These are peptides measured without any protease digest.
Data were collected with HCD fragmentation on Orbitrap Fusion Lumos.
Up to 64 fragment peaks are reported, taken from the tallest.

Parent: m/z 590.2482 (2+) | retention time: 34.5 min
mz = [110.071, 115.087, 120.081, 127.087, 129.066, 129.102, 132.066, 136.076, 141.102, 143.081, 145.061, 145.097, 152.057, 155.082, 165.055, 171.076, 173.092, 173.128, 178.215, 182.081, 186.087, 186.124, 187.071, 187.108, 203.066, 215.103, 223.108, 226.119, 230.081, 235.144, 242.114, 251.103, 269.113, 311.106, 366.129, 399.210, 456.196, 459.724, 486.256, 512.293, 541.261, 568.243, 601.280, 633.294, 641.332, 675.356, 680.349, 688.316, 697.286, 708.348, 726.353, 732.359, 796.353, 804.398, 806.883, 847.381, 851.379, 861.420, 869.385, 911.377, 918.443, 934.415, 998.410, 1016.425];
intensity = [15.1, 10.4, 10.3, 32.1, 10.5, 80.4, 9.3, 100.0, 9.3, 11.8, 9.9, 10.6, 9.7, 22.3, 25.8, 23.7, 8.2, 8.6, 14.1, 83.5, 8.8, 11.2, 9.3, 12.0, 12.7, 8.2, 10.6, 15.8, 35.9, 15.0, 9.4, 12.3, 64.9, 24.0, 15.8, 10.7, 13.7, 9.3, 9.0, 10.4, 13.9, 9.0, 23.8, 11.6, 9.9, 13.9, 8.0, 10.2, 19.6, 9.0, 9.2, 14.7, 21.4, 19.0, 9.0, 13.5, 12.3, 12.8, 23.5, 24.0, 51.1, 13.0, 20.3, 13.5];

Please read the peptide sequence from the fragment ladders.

In neutral form, the 2+ precursor at m/z 590.2482 has a mass of 1178.482 Da.

y ions: C-terminus first, starting mass water plus a proton (19.018):
y1 182.081: +163.063 = Y
y2 269.113: +87.032 = S
y 869.385: +600.272 = a gap, left open
y 1016.425: +147.040 = M(+15.99)
Last y -> MH+ (whole peptide): 163.06 = Y

b ions: N-terminus first, starting mass one proton (1.007):
b2 311.106: +310.099 = a gap consistent with M(+15.99) + Y
b4 568.243: +257.137 = a gap consistent with E + K, or R + T
b5 697.286: +129.043 = E
b6 796.353: +99.067 = V
b7 911.377: +115.024 = D
b8 998.410: +87.033 = S
Step from the last b ion to MH+ less water: 163.07 = Y

Putting the steps together: YM[+15.9949][257.137 Da]EVDSY. This is not a full sequence.

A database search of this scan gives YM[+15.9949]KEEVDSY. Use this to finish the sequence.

257.137 Da is KE, whose residues add up to 257.138.
Calculated mass 1178.480 Da; observed 1178.482 Da.

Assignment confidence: high
Peak identities: y1 = 182.081, y2 = 269.113, y7 = 869.385, y8 = 1016.425, b2 = 311.106, b4 = 568.243, b5 = 697.286, b6 = 796.353, b7 = 911.377, b7(2+) = 456.196, b8 = 998.410, y2-H2O = 251.103, y3-H2O = 366.129, y7-H2O = 851.379, b6-CH4SO = 732.359, b7-CH4SO = 847.381, b8-CH4SO = 934.415, KEEV internal = 486.256, immonium Y = 136.076